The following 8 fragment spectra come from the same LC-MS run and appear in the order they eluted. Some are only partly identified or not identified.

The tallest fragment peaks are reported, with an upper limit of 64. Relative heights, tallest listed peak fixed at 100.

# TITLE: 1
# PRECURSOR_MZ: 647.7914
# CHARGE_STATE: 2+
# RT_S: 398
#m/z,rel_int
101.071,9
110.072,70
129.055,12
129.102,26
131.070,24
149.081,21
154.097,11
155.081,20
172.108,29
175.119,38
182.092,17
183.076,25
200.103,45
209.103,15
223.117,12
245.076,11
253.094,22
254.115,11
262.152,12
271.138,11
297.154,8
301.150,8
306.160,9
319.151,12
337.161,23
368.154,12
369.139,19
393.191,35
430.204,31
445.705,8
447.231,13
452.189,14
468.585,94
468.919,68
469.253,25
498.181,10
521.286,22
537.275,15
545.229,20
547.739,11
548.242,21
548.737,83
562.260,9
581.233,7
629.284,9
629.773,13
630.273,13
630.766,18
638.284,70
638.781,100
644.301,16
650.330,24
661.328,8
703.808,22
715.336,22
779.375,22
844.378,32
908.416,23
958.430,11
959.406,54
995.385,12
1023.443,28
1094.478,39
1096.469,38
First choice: QAADEEEKSMR via the M+1 peak - 99%
Modified residues: none; Order not fixed by the main ion series: Q1-A2
Fragment annotation: y1 +R = 175.12 | y2 +M = 306.16 | y3 +S = 393.19 | y4 +K = 521.29 | y5 +E = 650.33 | y6 +E = 779.38 | y7 +E = 908.42 | y8 +D = 1023.44 | y9 +A = 1094.48 | y9++ = 547.74 | b2 +QA = 200.10 | b3 +A = 271.14 | y7-H2O++ = 445.71 | b2-H2O = 182.09 | b2-NH3 = 183.08 | b3-NH3 = 254.12 | b4-H2O = 368.15 | b4-NH3 = 369.14 | b5-NH3 = 498.18 | a1 = 101.07 | a2 = 172.11 | prec-H2O++ = 638.28 | prec-NH3++ = 638.78 | y9++ iso1 = 548.24

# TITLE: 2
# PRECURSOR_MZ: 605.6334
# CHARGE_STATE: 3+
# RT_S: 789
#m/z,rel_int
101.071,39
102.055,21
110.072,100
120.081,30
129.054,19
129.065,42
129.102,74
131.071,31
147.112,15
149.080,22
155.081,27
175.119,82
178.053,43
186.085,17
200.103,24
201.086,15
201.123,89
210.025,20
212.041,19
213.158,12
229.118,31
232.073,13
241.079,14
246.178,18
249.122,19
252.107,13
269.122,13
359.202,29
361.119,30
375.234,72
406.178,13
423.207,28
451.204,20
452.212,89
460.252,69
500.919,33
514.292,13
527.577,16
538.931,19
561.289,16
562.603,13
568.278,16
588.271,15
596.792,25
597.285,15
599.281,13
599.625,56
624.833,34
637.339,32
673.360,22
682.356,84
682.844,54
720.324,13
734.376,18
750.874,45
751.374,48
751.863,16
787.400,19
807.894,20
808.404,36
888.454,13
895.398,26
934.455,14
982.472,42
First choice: GAANHDLTDTTRADLSR via the M+1 peak - 99%
Modified residues: none; Order not fixed by the main ion series: G1-A2, T8-D9, A13-D14, L15-S16
Fragment annotation: y1 +R = 175.12 | y3 +LS = 375.23 | y5 +AD = 561.29 | y6++ +R = 359.20 | y8++ +TT = 460.25 | y10++ +TD = 568.28 | y11++ +L = 624.83 | y12++ +D = 682.36 | y13++ +H = 750.87 | y14++ +N = 807.89 | y14+++ = 538.93 | b2 +GA = 129.07 | b3 +A = 200.10 | b5 +NH = 451.20 | b9 = 895.40 | b14++ = 720.32 | a2 = 101.07 | a5 = 423.21 | prec-NH3+++ = 599.63 | immonium H = 110.07 | y13++ iso1 = 751.37

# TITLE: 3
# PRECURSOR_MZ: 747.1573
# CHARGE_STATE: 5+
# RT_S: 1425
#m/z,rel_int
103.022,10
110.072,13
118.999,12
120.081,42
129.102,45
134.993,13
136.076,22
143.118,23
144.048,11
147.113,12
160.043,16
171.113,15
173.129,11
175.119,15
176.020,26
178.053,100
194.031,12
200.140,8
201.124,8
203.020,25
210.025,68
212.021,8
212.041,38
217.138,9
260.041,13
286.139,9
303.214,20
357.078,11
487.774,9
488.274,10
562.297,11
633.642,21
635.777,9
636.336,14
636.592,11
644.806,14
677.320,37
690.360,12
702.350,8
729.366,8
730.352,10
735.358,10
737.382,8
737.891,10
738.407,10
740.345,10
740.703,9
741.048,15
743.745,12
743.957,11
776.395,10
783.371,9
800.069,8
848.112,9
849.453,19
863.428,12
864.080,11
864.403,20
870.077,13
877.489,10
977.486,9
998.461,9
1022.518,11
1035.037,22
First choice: RPLGFGSC[Carbamidomethyl]HEELYSGRPYGALDSGFNSVDSGDKR via the M+1 peak - 85%; alternatively RPLGFGSC[Carbamidomethyl]HEELYSGRPYGALDSGFN[Deamidated]SVDSGDKR - 5%
Deamidation and a 13C precursor both add about 1 Da.
Modified residues: carbamidomethylation on C8; Order not fixed by the main ion series: R1-E10, L12-L21, D22-N26, S30-D32
Fragment annotation, taking the likeliest candidate: y1 +R = 175.12 | y2 +K = 303.21 | y5 +SGD = 562.30 | y6 +D = 677.32 | y7 +V = 776.40 | y8 +S = 863.43 | y24+++ = 864.08 | b11++ = 635.78 | b21+++ = 783.37 | y14-NH3++ = 740.35 | immonium H = 110.07 | immonium F = 120.08 | immonium Y = 136.08

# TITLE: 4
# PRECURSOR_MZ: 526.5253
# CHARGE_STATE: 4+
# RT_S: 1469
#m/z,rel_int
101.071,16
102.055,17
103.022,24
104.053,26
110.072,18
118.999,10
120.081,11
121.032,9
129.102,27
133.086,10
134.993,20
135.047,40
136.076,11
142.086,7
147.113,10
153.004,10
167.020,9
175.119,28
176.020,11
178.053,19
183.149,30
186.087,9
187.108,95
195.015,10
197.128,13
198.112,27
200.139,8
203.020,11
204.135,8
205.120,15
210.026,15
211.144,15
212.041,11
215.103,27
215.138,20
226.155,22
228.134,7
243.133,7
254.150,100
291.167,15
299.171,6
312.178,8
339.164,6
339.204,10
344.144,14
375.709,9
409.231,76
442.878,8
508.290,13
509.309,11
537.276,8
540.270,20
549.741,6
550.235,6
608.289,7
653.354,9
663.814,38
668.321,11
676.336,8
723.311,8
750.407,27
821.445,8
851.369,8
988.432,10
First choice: DVELNIMKHEAAPLMPHR via the M+2 peak - 99%
Modified residues: none; Order not fixed by the main ion series: D1-V2, L4-A11
Fragment annotation: y1 +R = 175.12 | y2 +H = 312.18 | y3 +P = 409.23 | y3++ = 205.12 | y4 +M = 540.27 | y5 +L = 653.35 | y6 +P = 750.41 | y6++ = 375.71 | y7 +A = 821.45 | b2 +DV = 215.10 | b3 +E = 344.14 | b12++ = 676.34 | a2 = 187.11 | immonium E = 102.06 | immonium M = 104.05 | immonium H = 110.07

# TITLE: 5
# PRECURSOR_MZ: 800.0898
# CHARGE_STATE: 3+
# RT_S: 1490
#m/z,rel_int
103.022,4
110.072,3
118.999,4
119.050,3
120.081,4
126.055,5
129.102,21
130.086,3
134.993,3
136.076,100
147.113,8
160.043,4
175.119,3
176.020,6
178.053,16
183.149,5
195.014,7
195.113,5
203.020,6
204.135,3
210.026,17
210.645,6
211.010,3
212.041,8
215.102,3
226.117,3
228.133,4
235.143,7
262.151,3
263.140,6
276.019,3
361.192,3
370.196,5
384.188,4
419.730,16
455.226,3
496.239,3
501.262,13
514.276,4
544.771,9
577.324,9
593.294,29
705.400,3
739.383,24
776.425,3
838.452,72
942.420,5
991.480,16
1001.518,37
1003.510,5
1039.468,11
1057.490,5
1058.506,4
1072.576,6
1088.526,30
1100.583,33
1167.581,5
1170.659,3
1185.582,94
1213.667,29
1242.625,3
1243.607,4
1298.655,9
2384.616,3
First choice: [Carbamyl]-GSVRAPQVYVLPPPEEEMTKK - 25%; alternatively other - 75%
Fragment annotation: y1 +K = 147.11 | y8 = 991.48 | y8++ = 496.24 | y9 +P = 1088.53 | y9++ = 544.77 | y10 +P = 1185.58 | y10++ = 593.29 | y11 +L = 1298.66 | b5 = 514.28 | b7 +PQ = 739.38 | b7++ = 370.20 | b8 +V = 838.45 | b8++ = 419.73 | b9 +Y = 1001.52 | b9++ = 501.26 | b10 +V = 1100.58 | b11 +L = 1213.67 | y1-H2O = 129.10 | y1-NH3 = 130.09 | y10-H2O = 1167.58 | b7-H2O++ = 361.19 | int PP = 195.11 | int PQ = 226.12 | int QV = 228.13 | int VY-CO = 235.14 | int VY = 263.14 | immonium Y = 136.08

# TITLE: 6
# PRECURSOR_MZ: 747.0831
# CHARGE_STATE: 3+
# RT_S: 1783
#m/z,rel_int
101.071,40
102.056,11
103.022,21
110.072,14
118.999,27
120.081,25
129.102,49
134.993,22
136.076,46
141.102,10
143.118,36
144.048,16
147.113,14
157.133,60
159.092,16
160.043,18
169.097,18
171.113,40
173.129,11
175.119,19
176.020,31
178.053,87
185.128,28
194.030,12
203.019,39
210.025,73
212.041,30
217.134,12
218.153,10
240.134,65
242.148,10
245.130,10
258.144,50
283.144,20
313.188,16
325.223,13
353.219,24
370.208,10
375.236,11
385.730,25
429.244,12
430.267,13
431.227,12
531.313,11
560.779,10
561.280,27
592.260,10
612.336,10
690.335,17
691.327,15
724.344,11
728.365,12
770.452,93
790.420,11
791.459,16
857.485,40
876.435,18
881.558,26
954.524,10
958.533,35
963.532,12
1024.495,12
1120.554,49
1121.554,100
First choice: AIQGWLKEGPSLTSPAQVLSR via the M+1 peak - 90%
Modified residues: none; Order not fixed by the main ion series: A1-I2, W5-L12, P15-V18, L19-S20
Fragment annotation: y1 +R = 175.12 | y3 +LS = 375.24 | y7 = 770.45 | y7++ = 385.73 | y8 +S = 857.49 | y8++ = 429.24 | y9 +T = 958.53 | y18++ = 963.53 | b2 +AI = 185.13 | b3 +Q = 313.19 | b4 +G = 370.21 | y18-H2O++ = 954.52 | a2 = 157.13 | immonium Q = 101.07 | immonium E = 102.06 | immonium W = 159.09

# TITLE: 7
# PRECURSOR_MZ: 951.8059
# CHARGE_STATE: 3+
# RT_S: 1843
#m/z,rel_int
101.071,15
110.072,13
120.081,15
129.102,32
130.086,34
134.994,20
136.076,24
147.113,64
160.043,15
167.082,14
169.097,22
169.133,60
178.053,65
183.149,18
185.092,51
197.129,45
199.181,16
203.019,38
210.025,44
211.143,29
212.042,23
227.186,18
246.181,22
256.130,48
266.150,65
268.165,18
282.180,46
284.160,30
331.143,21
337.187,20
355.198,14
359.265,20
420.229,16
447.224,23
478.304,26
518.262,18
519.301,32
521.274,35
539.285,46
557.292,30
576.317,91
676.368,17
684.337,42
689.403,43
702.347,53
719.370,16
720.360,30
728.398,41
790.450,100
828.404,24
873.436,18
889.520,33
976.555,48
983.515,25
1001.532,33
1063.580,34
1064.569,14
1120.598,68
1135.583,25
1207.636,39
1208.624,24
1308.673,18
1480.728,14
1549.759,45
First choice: TTAPSVYPLVPGC[Carbamidomethyl]SDTSGSSVTLGC[Carbamidomethyl]LVK - 99%
Modified residues: carbamidomethylation on C13 and carbamidomethylation on C25; Termini: one end was not made by the enzyme; Order not fixed by the main ion series: T1-V6, P8-D15
Fragment annotation: y1 +K = 147.11 | y2 +V = 246.18 | y3 +L = 359.27 | y4 +C[Carbamidomethyl] = 519.30 | y5 +G = 576.32 | y6 +L = 689.40 | y7 +T = 790.45 | y8 +V = 889.52 | y9 +S = 976.56 | y10 +S = 1063.58 | y11 +G = 1120.60 | y12 +S = 1207.64 | y13 +T = 1308.67 | b6 = 557.29 | b7 +Y = 720.36 | y1-H2O = 129.10 | y1-NH3 = 130.09 | b2-H2O = 185.09 | b3-H2O = 256.13 | b6-H2O = 539.29 | b7-H2O = 702.35 | int AP = 169.10 | int VP-CO = 169.13 | int PL-CO = 183.15 | int VP = 197.13 | int PL = 211.14 | int PSV-H2O = 266.15 | int PSV = 284.16 | int LGC[Carbamidomethyl] = 331.14 | int APSV = 355.20 | int PSVY = 447.22 | immonium Y = 136.08

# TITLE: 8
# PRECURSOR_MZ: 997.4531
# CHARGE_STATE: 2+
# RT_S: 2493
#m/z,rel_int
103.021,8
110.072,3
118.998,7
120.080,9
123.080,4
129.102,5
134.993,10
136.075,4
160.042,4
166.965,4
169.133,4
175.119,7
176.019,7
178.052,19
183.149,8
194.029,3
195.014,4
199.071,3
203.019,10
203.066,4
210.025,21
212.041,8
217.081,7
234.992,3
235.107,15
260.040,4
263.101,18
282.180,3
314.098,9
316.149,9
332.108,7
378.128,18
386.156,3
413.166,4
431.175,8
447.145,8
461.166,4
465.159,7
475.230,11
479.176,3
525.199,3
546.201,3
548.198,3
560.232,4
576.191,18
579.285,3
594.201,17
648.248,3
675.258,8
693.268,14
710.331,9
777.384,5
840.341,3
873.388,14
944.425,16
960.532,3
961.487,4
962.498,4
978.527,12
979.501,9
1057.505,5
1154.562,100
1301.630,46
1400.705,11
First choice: DFDSEVFPIAYMSW[Dioxidation]VR - 85%; alternatively other - 15%
Modified residues: dioxidation on W14; Order not fixed by the main ion series: D1-F2, S13-V15
Fragment annotation: y1 +R = 175.12 | y4 +SW[Dioxidation]V = 579.29 | y5 +M = 710.33 | y6 +Y = 873.39 | y7 +A = 944.43 | y8 +I = 1057.51 | y9 +P = 1154.56 | y10 +F = 1301.63 | y11 +V = 1400.71 | b2 +DF = 263.10 | b3 +D = 378.13 | b4 +S = 465.16 | b5 +E = 594.20 | b6 +V = 693.27 | b7 +F = 840.34 | y3-NH3 = 475.23 | b4-H2O = 447.15 | b5-H2O = 576.19 | b6-H2O = 675.26 | a2 = 235.11 | int SE-H2O = 199.07 | int DS = 203.07 | int SE = 217.08 | int PIA = 282.18 | int DSE-H2O = 314.10 | int SEV = 316.15 | int DSE = 332.11 | int DSEV = 431.18 | int FDSE = 479.18 | immonium F = 120.08 | immonium Y = 136.08

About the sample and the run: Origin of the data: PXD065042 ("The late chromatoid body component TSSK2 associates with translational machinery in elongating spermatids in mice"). The sample originates from Mus musculus. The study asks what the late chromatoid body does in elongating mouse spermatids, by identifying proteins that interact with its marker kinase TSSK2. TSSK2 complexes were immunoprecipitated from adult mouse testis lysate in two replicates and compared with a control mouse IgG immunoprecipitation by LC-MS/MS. Sample conditions: strain: C57BL/6; material: testis lysate; treatment: anti-TSSK2 immunoprecipitation; extract: co-immunoprecipitation on Protein G beads. Digestion protease: trypsin. Fragmentation by HCD; spectra measured on Q Exactive HF.